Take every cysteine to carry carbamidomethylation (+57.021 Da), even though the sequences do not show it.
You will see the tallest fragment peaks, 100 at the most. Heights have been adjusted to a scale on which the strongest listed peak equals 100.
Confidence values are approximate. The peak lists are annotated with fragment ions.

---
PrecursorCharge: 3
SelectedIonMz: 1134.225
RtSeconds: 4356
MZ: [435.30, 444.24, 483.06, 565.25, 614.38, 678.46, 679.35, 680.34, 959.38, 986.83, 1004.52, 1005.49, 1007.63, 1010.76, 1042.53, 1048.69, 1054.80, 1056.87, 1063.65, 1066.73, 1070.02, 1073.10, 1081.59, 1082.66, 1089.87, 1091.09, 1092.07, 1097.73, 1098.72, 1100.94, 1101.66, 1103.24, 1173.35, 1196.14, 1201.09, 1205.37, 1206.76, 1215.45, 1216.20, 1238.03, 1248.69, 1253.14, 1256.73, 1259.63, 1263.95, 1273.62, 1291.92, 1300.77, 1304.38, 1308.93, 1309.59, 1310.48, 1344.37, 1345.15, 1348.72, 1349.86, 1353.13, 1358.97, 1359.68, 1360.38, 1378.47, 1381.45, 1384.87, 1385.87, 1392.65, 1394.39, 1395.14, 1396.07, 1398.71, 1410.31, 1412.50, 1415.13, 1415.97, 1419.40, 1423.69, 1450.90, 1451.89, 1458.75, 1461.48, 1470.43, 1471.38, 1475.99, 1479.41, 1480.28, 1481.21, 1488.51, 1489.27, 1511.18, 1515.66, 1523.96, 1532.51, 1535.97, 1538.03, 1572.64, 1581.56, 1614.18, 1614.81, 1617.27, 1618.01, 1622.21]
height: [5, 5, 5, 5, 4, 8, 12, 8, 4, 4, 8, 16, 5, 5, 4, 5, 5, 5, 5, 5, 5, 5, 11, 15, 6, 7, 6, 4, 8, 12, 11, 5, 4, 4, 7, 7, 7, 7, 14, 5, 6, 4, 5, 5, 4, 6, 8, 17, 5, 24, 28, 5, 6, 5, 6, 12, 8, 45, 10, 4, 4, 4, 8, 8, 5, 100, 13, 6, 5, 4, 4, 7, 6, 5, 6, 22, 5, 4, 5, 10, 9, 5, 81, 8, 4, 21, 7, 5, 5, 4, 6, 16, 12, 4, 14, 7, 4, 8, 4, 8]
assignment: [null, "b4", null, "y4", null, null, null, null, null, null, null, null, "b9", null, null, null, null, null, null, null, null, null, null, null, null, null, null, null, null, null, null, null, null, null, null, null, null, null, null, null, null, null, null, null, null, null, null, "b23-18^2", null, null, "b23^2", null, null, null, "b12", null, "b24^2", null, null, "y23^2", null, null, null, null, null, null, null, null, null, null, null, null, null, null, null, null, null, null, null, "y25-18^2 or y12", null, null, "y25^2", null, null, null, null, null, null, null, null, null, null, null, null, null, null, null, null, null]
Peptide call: EGTRHTLDPVLELQ(+0.98)LARLQELGFSMDDCR (unlikely) or EGTR(+0.98)HTLDPVLELQLARLQELGFSMDDCR (unlikely) or EGTRHTLDPVLELQLARLQ(+0.98)ELGFSMDDCR (unlikely) or EGTRHTLDPVLELQLAR(+0.98)LQELGFSMDDCR (unlikely)
Too few site-determining ions to place the modification firmly.
Neutral mass: 3399.653 Da

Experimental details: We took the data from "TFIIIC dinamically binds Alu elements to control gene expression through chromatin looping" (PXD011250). Sample: Homo sapiens. Sample conditions: extract: chromatin immunoprecipitation, on-bead tryptic digest. The protease here was trypsin. Acquisition details: instrument LTQ Orbitrap Velos, fragmentation CID. Fragment masses are of low resolution, good to about 0.5 m/z.